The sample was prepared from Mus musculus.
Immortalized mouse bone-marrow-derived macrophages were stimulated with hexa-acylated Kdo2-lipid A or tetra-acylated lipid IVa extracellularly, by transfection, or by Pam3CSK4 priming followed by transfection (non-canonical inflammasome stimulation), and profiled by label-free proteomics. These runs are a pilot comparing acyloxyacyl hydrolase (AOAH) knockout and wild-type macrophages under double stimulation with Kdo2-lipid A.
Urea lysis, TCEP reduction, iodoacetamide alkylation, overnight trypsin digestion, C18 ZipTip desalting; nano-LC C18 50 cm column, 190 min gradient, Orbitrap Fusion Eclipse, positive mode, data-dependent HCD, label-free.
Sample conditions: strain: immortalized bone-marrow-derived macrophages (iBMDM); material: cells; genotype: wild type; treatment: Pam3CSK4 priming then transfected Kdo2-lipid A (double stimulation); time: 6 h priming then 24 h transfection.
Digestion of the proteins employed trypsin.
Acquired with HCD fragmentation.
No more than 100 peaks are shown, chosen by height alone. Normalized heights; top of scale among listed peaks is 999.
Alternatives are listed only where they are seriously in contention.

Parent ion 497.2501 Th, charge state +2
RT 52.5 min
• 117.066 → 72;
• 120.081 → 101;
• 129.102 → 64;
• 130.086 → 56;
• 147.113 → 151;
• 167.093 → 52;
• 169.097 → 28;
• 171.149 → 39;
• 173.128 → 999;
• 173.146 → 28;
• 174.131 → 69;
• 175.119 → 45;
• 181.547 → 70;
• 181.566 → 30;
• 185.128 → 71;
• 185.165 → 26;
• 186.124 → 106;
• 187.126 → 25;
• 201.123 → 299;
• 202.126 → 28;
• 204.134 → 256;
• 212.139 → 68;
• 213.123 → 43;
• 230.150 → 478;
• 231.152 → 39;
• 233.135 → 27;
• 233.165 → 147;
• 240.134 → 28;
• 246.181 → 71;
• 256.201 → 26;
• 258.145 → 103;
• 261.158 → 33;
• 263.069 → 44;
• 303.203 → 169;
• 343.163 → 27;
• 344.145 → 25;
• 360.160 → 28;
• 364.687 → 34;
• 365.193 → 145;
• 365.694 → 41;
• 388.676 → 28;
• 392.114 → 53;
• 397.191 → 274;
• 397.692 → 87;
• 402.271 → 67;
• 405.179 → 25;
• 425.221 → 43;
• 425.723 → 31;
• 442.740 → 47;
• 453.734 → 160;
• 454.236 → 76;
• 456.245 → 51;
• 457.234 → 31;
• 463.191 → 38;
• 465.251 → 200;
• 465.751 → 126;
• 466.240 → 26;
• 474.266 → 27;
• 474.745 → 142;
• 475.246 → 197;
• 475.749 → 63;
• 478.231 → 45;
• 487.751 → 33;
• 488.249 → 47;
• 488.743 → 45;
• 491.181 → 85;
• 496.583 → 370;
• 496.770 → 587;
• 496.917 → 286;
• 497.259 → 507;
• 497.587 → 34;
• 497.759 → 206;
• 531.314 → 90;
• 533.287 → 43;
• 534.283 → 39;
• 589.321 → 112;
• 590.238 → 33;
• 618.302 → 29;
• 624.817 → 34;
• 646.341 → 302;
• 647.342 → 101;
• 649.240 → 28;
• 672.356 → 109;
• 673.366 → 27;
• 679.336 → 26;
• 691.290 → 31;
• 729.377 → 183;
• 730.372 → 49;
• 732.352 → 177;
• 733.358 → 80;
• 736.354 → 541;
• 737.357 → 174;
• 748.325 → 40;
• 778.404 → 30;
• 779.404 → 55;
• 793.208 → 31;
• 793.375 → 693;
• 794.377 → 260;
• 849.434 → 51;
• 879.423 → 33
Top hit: SLM(ox)DE(cam)VVK
Reliability: leaning
Next best: -
Measured neutral mass: 992.486 Da
Annotation:
129.10	y1-H2O
130.09	y1-NH3
147.11	y1
173.13	a2
174.13	a2 M+1
201.12	b2
202.13	b2 M+1
246.18	y2
365.19	y6-CH4SO²⁺
365.69	y6-CH4SO²⁺ M+1
388.68	y6-NH3²⁺
397.19	y6²⁺
397.69	y6²⁺ M+1
453.73	y7²⁺
454.24	y7²⁺ M+1
463.19	b4
465.25	prec-CH4SO²⁺
465.75	prec-CH4SO²⁺ M+1
488.25	prec-H2O²⁺
531.31	y4
646.34	y5
647.34	y5 M+1
729.38	y6-CH4SO
748.33	b6
793.38	y6
794.38	y6 M+1